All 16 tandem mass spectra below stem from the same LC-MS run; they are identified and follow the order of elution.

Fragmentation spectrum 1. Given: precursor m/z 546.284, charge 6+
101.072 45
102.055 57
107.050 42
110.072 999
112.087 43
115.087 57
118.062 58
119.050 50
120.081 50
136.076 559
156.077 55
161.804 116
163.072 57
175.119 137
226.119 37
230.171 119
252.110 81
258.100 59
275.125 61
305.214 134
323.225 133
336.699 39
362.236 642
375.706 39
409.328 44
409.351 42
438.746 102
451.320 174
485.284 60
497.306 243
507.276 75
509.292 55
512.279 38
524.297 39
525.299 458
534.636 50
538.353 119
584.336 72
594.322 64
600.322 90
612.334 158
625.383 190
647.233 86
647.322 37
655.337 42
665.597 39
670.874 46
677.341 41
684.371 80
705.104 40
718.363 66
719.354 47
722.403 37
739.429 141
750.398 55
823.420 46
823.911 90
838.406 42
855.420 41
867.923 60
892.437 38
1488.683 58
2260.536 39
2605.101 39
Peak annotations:
ion	m/z
y(1) +K[TMTpro]	451.32
y(2) +S	538.35
y(3) +S	625.38
y(4) +N	739.43
y(5)^2+ +H	438.75
y(6)^2+ +H	507.28
y(10)^3+	594.32
b(1) +[TMTpro]-G	362.24
b(2) +Y	525.30
b(3) +S	612.33
y(4)-17	722.40
a(2)	497.31
a(3)	584.34
int(HN)	252.11
int(HH)	275.13
imm E	102.06
imm H	110.07
imm R-17	112.09
imm Y	136.08
tag ion	305.21
Proposed sequence: [TMTpro]-GYSPTHREEEYGK[TMTpro]N[Deamidated]HHNSSK[TMTpro] picked at isotope +2 (probable, 85%); alternatively [TMTpro]-GYSPTHREEEYGK[TMTpro]NHHNSSK[TMTpro] picked at isotope +3 (unlikely, 5%)
A deamidated peptide is hard to tell from a heavier isotope of the unmodified one.
Protein: Filaggrin (FLG, P20930); Protein positions: 163-182

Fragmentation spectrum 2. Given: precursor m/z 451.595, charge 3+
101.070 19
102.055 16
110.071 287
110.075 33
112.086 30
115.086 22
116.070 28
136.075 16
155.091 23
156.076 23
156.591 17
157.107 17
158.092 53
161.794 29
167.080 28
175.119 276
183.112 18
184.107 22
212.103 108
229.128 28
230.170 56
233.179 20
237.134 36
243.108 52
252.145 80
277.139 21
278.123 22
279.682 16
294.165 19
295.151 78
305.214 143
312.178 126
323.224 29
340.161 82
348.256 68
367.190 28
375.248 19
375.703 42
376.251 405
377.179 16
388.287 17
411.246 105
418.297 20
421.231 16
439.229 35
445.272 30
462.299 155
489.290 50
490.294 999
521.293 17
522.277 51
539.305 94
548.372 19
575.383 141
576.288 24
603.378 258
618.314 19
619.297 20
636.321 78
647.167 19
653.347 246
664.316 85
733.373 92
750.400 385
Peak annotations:
ion	m/z
y(1) +R	175.12
y(2) +H	312.18
y(2)^2+	156.59
y(3) +V	411.25
y(4) +Q	539.31
y(5) +N	653.35
y(6) +P	750.40
y(6)^2+	375.70
b(1) +[TMTpro]-A	376.25
b(2) +N	490.29
b(3) +L	603.38
y(1)-18	157.11
y(1)-17	158.09
y(2)-18	294.17
y(2)-17	295.15
y(4)-18	521.29
y(4)-17	522.28
y(5)-17	636.32
y(6)-17	733.37
y(6)-17^2+	367.19
a(1)	348.26
a(2)	462.30
a(3)	575.38
int(PN-28)	184.11
int(PN)	212.10
int(VH)	237.13
int(NQ)	243.11
int(PNQ)	340.16
int(NLPN)	439.23
int(PNQVH)	576.29
imm Q	101.07
imm H	110.07
imm R-17	112.09
tag ion	305.21
Proposed sequence: [TMTpro]-ANLPNQVHR (confident, 99%)
Protein: Septin-2 (SEPTIN2, Q15019); Protein positions: 21-29; Peptide ends: one end was not made by the enzyme

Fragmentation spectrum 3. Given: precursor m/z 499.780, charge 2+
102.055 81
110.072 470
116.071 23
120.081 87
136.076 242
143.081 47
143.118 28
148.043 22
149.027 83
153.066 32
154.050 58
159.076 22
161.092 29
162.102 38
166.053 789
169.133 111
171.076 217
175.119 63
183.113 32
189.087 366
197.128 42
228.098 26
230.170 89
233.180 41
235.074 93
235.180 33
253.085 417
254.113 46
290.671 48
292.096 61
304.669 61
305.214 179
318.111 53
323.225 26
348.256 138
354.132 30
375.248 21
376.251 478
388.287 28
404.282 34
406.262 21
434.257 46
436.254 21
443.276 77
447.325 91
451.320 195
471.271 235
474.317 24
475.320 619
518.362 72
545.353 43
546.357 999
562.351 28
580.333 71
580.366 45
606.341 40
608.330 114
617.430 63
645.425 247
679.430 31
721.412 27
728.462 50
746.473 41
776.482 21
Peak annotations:
ion	m/z
y(1) +M[Oxidation]	166.05
y(2) +S	253.09
y(3) +T	354.13
b(1) +[TMTpro]-A	376.25
b(2) +V	475.32
b(3) +A	546.36
b(4) +V	645.43
b(5) +T	746.47
y(1)-64	102.06
y(1)-18	148.04
y(2)-64	189.09
y(2)-18	235.07
b(5)-18	728.46
a(1)	348.26
a(2)	447.33
a(3)	518.36
a(4)	617.43
tag ion	305.21
Proposed sequence: [TMTpro]-AVAVTSM[Oxidation] (confident, 99%)
Protein: Cytoplasmic dynein 1 intermediate chain 2 (DYNC1I2, Q13409); Protein positions: 431-437; Peptide ends: one end was not made by the enzyme

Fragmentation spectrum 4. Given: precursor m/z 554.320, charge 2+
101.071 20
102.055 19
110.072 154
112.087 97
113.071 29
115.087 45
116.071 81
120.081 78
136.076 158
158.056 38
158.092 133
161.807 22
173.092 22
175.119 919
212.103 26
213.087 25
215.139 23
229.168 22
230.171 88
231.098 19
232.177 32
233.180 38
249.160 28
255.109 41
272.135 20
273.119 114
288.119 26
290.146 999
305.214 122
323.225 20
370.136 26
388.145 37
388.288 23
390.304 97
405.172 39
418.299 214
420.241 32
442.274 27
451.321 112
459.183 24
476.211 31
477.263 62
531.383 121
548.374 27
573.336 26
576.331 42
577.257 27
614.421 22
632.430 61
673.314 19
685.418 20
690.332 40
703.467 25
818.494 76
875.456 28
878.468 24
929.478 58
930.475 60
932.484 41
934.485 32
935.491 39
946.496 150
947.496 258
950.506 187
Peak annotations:
ion	m/z
y(1) +R	175.12
y(2) +D	290.15
y(3) +D	405.17
y(4) +A	476.21
y(5) +T	577.26
b(1) +[TMTpro]-L	418.30
b(2) +L	531.38
b(3) +T	632.43
b(4) +A	703.47
b(5) +D	818.49
y(1)-17	158.09
y(2)-18	272.14
y(2)-17	273.12
y(3)-17	388.15
y(4)-17	459.18
y(6)-17	673.31
b(3)-18	614.42
a(1)	390.30
int(TA)	173.09
int(LT)	215.14
int(TAD)	288.12
imm R-17	112.09
tag ion	305.21
Proposed sequence: [TMTpro]-LLTADDR (confident, 99%)
Protein: Fructose-bisphosphate aldolase A (ALDOA, P04075); Protein positions: 63-69; Peptide ends: one end was not made by the enzyme

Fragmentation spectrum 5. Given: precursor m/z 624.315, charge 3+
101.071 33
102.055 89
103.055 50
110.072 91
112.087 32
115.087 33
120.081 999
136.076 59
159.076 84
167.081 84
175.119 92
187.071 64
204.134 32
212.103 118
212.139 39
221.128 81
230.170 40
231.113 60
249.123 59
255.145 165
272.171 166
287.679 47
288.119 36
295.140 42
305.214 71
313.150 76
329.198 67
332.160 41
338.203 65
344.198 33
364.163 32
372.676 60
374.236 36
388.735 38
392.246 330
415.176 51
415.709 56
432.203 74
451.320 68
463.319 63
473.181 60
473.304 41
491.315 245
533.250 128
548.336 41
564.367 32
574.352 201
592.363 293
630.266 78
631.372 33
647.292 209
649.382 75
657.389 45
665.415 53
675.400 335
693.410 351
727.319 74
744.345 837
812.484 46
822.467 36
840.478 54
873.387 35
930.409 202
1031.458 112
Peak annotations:
ion	m/z
y(1) +R	175.12
y(2) +P	272.17
y(3) +C[Carbamidomethyl]	432.20
y(4) +T	533.25
y(5) +N	647.29
y(6) +P	744.35
y(6)^2+	372.68
y(7) +E	873.39
y(8) +G	930.41
y(9) +T	1031.46
b(1) +[TMTpro]-S	392.25
b(2) +V	491.32
b(3) +T	592.36
b(4) +T	693.41
b(5) +F	840.48
y(2)-17	255.15
y(3)-17	415.18
y(5)-17	630.27
y(6)-17	727.32
y(6)-17^2+	364.16
b(2)-18	473.30
b(3)-18	574.35
b(4)-18	675.40
b(5)-18	822.47
a(2)	463.32
a(3)	564.37
a(4)	665.42
a(5)	812.48
int(TG)	159.08
int(GE)	187.07
int(PN)	212.10
int(TF-28)	221.13
int(TF-18)	231.11
int(TF)	249.12
int(TGE)	288.12
int(PNT-18)	295.14
int(PNT)	313.15
int(PNTC[Carbamidomethyl])	473.18
imm E	102.06
imm R-17	112.09
imm F	120.08
tag ion	305.21
Proposed sequence: [TMTpro]-SVTTFTGEPNTC[Carbamidomethyl]PR (confident, 99%)
Protein: Cysteine-rich protein 2 (CRIP2, P52943); Protein positions: 115-128; Peptide ends: one end was not made by the enzyme

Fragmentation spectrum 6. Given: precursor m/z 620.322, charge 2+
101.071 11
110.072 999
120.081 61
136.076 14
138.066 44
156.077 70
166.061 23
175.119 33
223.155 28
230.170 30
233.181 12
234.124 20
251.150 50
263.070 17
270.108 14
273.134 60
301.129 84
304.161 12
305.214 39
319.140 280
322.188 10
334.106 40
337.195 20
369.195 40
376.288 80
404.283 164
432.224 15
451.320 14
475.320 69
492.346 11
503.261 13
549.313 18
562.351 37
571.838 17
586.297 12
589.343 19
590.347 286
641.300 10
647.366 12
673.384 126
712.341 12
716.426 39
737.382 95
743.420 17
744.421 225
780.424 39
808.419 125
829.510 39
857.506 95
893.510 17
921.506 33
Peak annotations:
ion	m/z
y(2) +HY	319.14
y(3) +L	432.22
y(4) +A	503.26
b(1) +[TMTpro]-V	404.28
b(2) +A	475.32
b(3) +D	590.35
b(4) +M[Oxidation]	737.38
b(5) +A	808.42
b(6) +L	921.51
y(2)-18	301.13
y(5)-64	586.30
b(4)-64	673.38
b(5)-64	744.42
b(6)-64	857.51
a(1)	376.29
a(3)	562.35
a(5)	780.42
a(6)	893.51
int(LH-28)	223.16
int(LH)	251.15
int(DM[Oxidation])	263.07
int(ALH)	322.19
int(ADM[Oxidation])	334.11
imm H	110.07
imm Y	136.08
tag ion	305.21
Proposed sequence: [TMTpro]-VADM[Oxidation]ALHY (confident, 99%)
Protein: T-complex protein 1 subunit theta (CCT8, P50990); Protein positions: 297-304; Peptide ends: one end was not made by the enzyme

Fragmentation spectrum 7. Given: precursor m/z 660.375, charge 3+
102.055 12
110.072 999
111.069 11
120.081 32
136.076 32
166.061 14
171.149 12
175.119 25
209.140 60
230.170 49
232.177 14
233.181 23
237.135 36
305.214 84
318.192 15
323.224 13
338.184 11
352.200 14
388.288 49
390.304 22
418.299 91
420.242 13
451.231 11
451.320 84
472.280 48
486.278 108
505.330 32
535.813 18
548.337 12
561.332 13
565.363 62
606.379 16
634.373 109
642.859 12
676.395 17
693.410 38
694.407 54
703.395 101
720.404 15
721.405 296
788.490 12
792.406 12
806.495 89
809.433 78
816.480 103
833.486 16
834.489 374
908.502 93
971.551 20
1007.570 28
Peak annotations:
ion	m/z
y(1) +K[TMTpro]	451.32
y(2) +N	565.36
y(3) +E	694.41
y(4) +D	809.43
y(5) +V	908.50
y(6) +V	1007.57
b(1) +[TMTpro]-L	418.30
b(2) +S	505.33
b(3) +E	634.37
b(4) +S	721.41
b(5) +L	834.49
b(6) +H	971.55
b(6)^2+	486.28
b(7)^2+ +V	535.81
b(9)^2+ +VD	642.86
y(2)-17	548.34
y(3)-18	676.40
y(4)-17	792.41
b(4)-18	703.40
b(5)-18	816.48
a(1)	390.30
a(3)	606.38
a(4)	693.41
a(5)	806.50
int(HV-28)	209.14
int(HV)	237.14
int(SLH)	338.18
int(HVVD)	451.23
imm E	102.06
imm H	110.07
tag ion	305.21
Proposed sequence: [TMTpro]-LSESLHVVDENK[TMTpro] picked at isotope +1 (confident, 99%)
Protein: Biorientation of chromosomes in cell division protein 1-like 1 (BOD1L1, Q8NFC6); Protein positions: 634-645

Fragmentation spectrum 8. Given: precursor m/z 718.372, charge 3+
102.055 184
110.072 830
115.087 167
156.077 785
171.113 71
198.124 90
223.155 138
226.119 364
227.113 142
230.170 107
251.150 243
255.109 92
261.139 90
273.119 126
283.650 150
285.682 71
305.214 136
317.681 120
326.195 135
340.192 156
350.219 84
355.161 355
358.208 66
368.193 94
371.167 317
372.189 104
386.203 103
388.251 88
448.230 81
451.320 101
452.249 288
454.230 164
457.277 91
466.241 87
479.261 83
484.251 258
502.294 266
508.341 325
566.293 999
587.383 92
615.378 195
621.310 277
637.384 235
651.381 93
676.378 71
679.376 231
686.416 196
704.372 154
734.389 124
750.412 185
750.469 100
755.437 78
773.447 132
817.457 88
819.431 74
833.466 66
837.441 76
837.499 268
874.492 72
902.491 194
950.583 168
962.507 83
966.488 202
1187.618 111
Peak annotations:
ion	m/z
y(1) +H	156.08
y(2) +A	227.11
y(4) +GS	371.17
y(5) +I	484.25
y(6) +H	621.31
y(7) +L	734.39
y(8) +V	833.47
y(9) +E	962.51
y(11) +PQ	1187.62
b(1) +[TMTpro]-M[Oxidation]	452.25
b(2) +N	566.29
b(3) +L	679.38
b(4) +A	750.41
b(5) +S	837.44
b(6) +E	966.49
y(5)-18	466.24
b(2)-64	502.29
b(3)-64	615.38
b(4)-64	686.42
b(5)-64	773.45
b(5)-18	819.43
b(6)-64	902.49
a(3)	651.38
int(IG)	171.11
int(PQ-28)	198.12
int(LH-28)	223.16
int(PQ)	226.12
int(LH)	251.15
int(VLH)	350.22
int(EPQ)	355.16
int(NLAS)	386.20
int(PQEV)	454.23
int(EVLH)	479.26
int(PQEVLH)	704.37
imm E	102.06
imm H	110.07
tag ion	305.21
Proposed sequence: [TMTpro]-M[Oxidation]NLASEPQEVLHIGSAH (confident, 99%)
Protein: PDZ and LIM domain protein 1 (PDLIM1, O00151); Protein positions: 104-120; Peptide ends: one end was not made by the enzyme

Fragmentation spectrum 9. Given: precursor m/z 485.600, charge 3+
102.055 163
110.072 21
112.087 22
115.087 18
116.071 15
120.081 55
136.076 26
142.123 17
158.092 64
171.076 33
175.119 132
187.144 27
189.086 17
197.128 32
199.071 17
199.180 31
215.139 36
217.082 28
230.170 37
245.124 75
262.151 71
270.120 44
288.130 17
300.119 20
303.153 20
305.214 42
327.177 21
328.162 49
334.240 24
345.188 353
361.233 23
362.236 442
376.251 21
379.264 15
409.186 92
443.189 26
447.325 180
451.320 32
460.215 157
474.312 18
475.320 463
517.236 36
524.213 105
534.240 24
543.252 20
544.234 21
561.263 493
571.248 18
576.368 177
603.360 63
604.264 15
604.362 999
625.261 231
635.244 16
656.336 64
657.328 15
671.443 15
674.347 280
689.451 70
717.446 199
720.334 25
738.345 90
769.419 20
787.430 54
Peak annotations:
ion	m/z
y(1) +R	175.12
y(2) +S	262.15
y(3) +M[Oxidation]	409.19
y(4) +D	524.21
y(5) +T	625.26
y(6) +L	738.35
b(1) +[TMTpro]-G	362.24
b(2) +I	475.32
b(3) +E	604.36
b(4) +I	717.45
y(1)-17	158.09
y(2)-17	245.12
y(3)-64	345.19
y(4)-64	460.22
y(5)-64	561.26
y(6)-64	674.35
y(6)-18	720.33
y(7)-64	787.43
a(1)	334.24
a(2)	447.33
a(3)	576.37
a(4)	689.45
int(LT-28)	187.14
int(TD-28)	189.09
int(LT-18)	197.13
int(TD-18)	199.07
int(LT)	215.14
int(TD)	217.08
imm E	102.06
imm R-17	112.09
tag ion	305.21
Proposed sequence: [TMTpro]-GIEILTDM[Oxidation]SR (confident, 99%)
Protein: T-complex protein 1 subunit delta (CCT4, P50991); Protein positions: 144-153

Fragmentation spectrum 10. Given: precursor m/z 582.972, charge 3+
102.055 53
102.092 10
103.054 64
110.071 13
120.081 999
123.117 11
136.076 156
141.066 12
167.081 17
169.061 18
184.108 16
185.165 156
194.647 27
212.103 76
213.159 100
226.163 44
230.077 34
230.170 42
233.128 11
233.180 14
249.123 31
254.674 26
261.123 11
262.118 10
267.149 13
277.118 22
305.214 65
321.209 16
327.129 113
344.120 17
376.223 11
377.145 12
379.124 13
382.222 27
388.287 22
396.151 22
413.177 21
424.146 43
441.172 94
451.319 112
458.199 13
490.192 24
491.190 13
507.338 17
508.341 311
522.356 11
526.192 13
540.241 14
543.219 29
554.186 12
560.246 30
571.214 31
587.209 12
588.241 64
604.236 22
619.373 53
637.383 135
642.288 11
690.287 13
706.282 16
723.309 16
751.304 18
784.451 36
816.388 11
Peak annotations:
ion	m/z
y(1) +K[TMTpro]	451.32
y(1)^2+	226.16
y(2) +G	508.34
y(2)^2+	254.67
y(3) +E	637.38
y(4) +F	784.45
b(2) +VL	213.16
b(3) +Y	376.22
b(7)	816.39
y(3)-18	619.37
a(2)	185.17
int(PN-28)	184.11
int(PN)	212.10
int(ND)	230.08
int(YP-28)	233.13
int(FE-28)	249.12
int(YP)	261.12
int(NF)	262.12
int(FE)	277.12
int(PND)	327.13
int(NDN)	344.12
int(DNF)	377.15
int(PNDN)	441.17
int(YPND)	490.19
int(NDNF)	491.19
int(PNDNF)	588.24
imm E	102.06
imm F	120.08
imm Y	136.08
tag ion	305.21
Proposed sequence: VLYPNDNFFEGK[TMTpro] (confident, 99%)

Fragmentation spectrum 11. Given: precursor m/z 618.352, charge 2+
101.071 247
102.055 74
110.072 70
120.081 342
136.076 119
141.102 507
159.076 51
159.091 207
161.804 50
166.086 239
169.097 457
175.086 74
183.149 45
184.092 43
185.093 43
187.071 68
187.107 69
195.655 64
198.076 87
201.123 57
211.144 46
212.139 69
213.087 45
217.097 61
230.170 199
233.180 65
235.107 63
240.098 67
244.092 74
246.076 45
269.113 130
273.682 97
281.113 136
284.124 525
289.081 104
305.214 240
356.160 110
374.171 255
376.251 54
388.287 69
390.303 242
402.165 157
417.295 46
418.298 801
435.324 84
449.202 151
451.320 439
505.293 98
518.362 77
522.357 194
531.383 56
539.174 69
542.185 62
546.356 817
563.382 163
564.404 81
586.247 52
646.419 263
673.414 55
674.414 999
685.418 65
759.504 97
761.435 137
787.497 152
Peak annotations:
ion	m/z
y(1) +F	166.09
y(2) +D	281.11
y(4) +PA	449.20
b(1) +[TMTpro]-L	418.30
b(2) +Q	546.36
b(3) +Q	674.41
b(4) +L	787.50
a(1)	390.30
a(2)	518.36
a(3)	646.42
a(4)	759.50
int(PAD)	284.12
imm Q	101.07
imm F	120.08
tag ion	305.21
Proposed sequence: [TMTpro]-LQQLPADF (confident, 98%)
Protein: Leucine-rich repeat-containing protein 59 (LRRC59, Q96AG4); Protein positions: 74-81; Peptide ends: one end was not made by the enzyme

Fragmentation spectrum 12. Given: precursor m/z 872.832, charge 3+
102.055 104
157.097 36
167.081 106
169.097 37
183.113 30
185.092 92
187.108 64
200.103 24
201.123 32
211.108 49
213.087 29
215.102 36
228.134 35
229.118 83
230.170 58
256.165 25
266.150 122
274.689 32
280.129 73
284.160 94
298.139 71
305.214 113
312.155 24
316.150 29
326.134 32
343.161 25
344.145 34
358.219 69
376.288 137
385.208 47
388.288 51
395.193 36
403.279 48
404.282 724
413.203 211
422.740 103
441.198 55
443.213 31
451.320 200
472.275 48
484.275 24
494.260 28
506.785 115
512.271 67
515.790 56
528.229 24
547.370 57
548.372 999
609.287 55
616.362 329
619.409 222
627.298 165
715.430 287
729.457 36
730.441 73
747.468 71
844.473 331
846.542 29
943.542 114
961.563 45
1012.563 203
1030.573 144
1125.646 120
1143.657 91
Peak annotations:
ion	m/z
y(1) +K[TMTpro]	451.32
y(2) +P	548.37
y(2)^2+	274.69
y(3) +A	619.41
y(4) +Q	747.47
y(5) +V	846.54
y(6) +D	961.56
b(1) +[TMTpro]-V	404.28
b(3) +PD	616.36
b(4) +V	715.43
b(5) +E	844.47
b(6) +V	943.54
b(7) +S	1030.57
b(8) +L	1143.66
y(4)-18	729.46
y(4)-17	730.44
b(7)-18	1012.56
b(8)-18	1125.65
a(1)	376.29
int(PS-28)	157.10
int(PS-18)	167.08
int(AP)	169.10
int(SL-18)	183.11
int(PS)	185.09
int(VS)	187.11
int(QA)	200.10
int(SL)	201.12
int(VE-18)	211.11
int(PD)	213.09
int(DV)	215.10
int(VQ)	228.13
int(VE)	229.12
int(PSV-18)	266.15
int(PSV)	284.16
int(EVS-18)	298.14
int(PDV)	312.16
int(EVS)	316.15
int(DVE-18)	326.13
int(DVQ)	343.16
int(DVE)	344.15
int(SLPS)	385.21
int(PSVE)	413.20
int(PDVE)	441.20
int(DVEV)	443.21
int(PSVEV)	512.27
int(PDVEVS)	627.30
imm E	102.06
tag ion	305.21
Proposed sequence: [TMTpro]-VPDVEVSLPSVEVDVQAPK[TMTpro] picked at isotope +1 (confident, 99%)
Protein: Protein AHNAK2 (AHNAK2, Q8IVF2); Protein positions: 3594-3612

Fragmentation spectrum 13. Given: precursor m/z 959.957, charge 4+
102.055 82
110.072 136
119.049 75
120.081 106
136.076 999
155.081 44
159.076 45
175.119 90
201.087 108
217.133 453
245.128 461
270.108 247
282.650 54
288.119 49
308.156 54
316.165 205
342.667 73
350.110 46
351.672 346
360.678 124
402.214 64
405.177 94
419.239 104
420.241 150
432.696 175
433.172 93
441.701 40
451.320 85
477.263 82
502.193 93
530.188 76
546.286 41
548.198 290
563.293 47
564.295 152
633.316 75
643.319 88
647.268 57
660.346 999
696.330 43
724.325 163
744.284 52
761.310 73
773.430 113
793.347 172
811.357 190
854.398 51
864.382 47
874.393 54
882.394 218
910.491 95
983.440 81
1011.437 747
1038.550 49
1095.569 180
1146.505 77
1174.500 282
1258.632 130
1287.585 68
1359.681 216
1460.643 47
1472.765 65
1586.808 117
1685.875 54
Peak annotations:
ion	m/z
y(1) +R	175.12
y(3) +PF	419.24
y(5) +GS	563.29
y(6) +P	660.35
y(7) +I	773.43
y(8) +H	910.49
y(10) +GA	1038.55
y(11) +G	1095.57
y(12) +Y	1258.63
y(13) +T	1359.68
y(14) +I	1472.77
y(15) +N	1586.81
y(16) +V	1685.88
b(1) +[TMTpro]-D	420.24
b(2) +G	477.26
b(3) +S	564.30
b(4) +C[Carbamidomethyl]	724.33
b(5) +S	811.36
b(6) +A	882.39
b(7) +E	1011.44
b(8) +Y	1174.50
b(9) +I	1287.59
y(3)-17	402.21
y(4)-17^2+	245.13
y(6)-17	643.32
b(3)-18	546.29
b(5)-18	793.35
b(6)-18	864.38
a(4)	696.33
a(6)	854.40
a(7)	983.44
a(8)	1146.51
int(PG)	155.08
int(SA)	159.08
int(AE)	201.09
int(PGD)	270.11
int(SAE)	288.12
int(PFA)	316.17
int(PGDY)	433.17
int(PGDYD)	548.20
int(PGDYDV)	647.27
imm E	102.06
imm H	110.07
imm F	120.08
imm Y	136.08
Proposed sequence: [TMTpro]-DGSC[Carbamidomethyl]SAEYIPFAPGDYDVNITYGGAHIPGSPFR picked at isotope +2 (confident, 99%)
Protein: Filamin-B (FLNB, O75369); Protein positions: 1380-1412

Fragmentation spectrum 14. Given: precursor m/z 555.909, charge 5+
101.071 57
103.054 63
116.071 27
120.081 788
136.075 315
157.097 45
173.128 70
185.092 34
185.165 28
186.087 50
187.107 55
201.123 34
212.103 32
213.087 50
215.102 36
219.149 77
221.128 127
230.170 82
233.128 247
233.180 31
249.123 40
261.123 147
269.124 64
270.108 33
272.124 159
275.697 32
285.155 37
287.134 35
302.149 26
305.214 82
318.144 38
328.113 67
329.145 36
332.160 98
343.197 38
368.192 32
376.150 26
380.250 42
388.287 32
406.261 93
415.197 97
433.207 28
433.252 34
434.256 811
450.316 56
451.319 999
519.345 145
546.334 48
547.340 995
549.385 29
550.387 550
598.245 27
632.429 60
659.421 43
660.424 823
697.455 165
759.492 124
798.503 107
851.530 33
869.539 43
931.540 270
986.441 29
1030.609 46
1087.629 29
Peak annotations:
ion	m/z
y(1) +K[TMTpro]	451.32
y(2) +V	550.39
y(2)^2+	275.70
y(3) +F	697.46
y(4) +T	798.50
y(5) +A	869.54
b(1) +[TMTpro]-E	434.26
b(2) +I	547.34
b(3) +L	660.42
b(4) +V	759.49
b(6) +GD	931.54
b(7) +V	1030.61
b(8) +G	1087.63
y(5)-18	851.53
a(1)	406.26
a(2)	519.35
a(3)	632.43
int(VG)	157.10
int(TV-28)	173.13
int(DP-28)	185.09
int(GQ)	186.09
int(DV-28)	187.11
int(TV)	201.12
int(DP)	213.09
int(DV)	215.10
int(TF-28)	221.13
int(PY-28)	233.13
int(TF)	249.12
int(PY)	261.12
int(GQT-18)	269.12
int(VGD)	272.12
int(VGQ)	285.16
int(GQT)	287.13
int(DDP)	328.11
int(GDVG)	329.15
int(PYA)	332.16
int(DPY)	376.15
int(PYAT)	433.21
imm Q	101.07
imm F	120.08
imm Y	136.08
tag ion	305.21
Proposed sequence: [TMTpro]-EILVGDVGQTVDDPYATFVK[TMTpro] picked at isotope +1 (confident, 99%)
Protein: Cofilin-1 (CFL1, P23528); Protein positions: 54-73

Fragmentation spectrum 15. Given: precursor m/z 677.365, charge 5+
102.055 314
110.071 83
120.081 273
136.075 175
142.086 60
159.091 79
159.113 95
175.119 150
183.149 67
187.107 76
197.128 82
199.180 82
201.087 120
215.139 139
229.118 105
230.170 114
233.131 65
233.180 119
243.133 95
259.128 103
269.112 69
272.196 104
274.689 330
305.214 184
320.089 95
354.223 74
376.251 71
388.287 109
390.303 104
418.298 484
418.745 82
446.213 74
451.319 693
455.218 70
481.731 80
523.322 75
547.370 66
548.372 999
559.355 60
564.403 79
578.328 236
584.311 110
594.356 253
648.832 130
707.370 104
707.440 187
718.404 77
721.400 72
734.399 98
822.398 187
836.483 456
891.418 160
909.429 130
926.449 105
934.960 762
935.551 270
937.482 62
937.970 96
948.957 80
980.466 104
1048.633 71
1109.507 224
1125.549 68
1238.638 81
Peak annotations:
ion	m/z
y(1) +K[TMTpro]	451.32
y(2) +P	548.37
y(2)^2+	274.69
b(1) +[TMTpro]-I	418.30
b(2) +C[Carbamidomethyl]	578.33
b(3) +E	707.37
b(4) +D	822.40
b(5) +S	909.43
b(6) +A	980.47
b(7) +E	1109.51
b(5)-18	891.42
a(1)	390.30
imm E	102.06
tag ion	305.21
Proposed sequence: [TMTpro]-IC[Carbamidomethyl]EDSAEILDSDVLDRPLNIM[Oxidation]IPK[TMTpro] picked at isotope +2 (probable, 85%)
Protein: Transportin-1 (TNPO1, Q92973); Protein positions: 163-186

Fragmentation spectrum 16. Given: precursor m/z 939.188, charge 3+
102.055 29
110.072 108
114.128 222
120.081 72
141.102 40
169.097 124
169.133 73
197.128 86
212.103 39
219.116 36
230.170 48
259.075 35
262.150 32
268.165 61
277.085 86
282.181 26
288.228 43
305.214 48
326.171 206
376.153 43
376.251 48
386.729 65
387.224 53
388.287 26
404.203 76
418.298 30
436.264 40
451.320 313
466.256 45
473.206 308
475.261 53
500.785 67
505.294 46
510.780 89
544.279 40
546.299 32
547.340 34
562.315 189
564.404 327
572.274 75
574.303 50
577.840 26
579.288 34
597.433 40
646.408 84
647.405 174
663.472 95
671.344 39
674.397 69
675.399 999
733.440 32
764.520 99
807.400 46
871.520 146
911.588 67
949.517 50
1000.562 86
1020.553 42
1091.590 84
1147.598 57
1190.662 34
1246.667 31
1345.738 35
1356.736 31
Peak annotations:
ion	m/z
y(1) +K[TMTpro]	451.32
y(2) +L	564.40
y(3) +V	663.47
y(4) +T	764.52
y(5) +F	911.59
y(10)	1356.74
b(1) +[TMTpro]-A	376.25
b(2) +E	505.29
b(3) +G	562.32
b(4) +I	675.40
b(6) +PV	871.52
b(7) +E	1000.56
b(8) +M[Oxidation]	1147.60
b(9) +V	1246.67
b(10) +V	1345.74
a(4)	647.41
int(PV-28)	169.13
int(PV)	197.13
int(EM[Oxidation]-18)	259.08
int(GIP)	268.17
int(EM[Oxidation])	277.09
int(PVE)	326.17
int(VEM[Oxidation])	376.15
int(PVEM[Oxidation])	473.21
int(PVEM[Oxidation]V)	572.27
int(PVEM[Oxidation]VV)	671.34
imm E	102.06
imm F	120.08
tag ion	305.21
Proposed sequence: [TMTpro]-AEGIPVEM[Oxidation]VVIGDDSAFTVLK[TMTpro] picked at isotope +1 (confident, 99%)
Protein: Triokinase/FMN cyclase (TKFC, Q3LXA3); Protein positions: 127-147

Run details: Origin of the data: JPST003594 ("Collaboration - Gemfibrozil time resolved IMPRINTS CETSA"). Sample organism: Homo sapiens. Recorded for this sample: strain: PC3; fraction: 8. Digestion of the proteins employed trypsin. MS2 spectra: HCD, acquired on Q Exactive.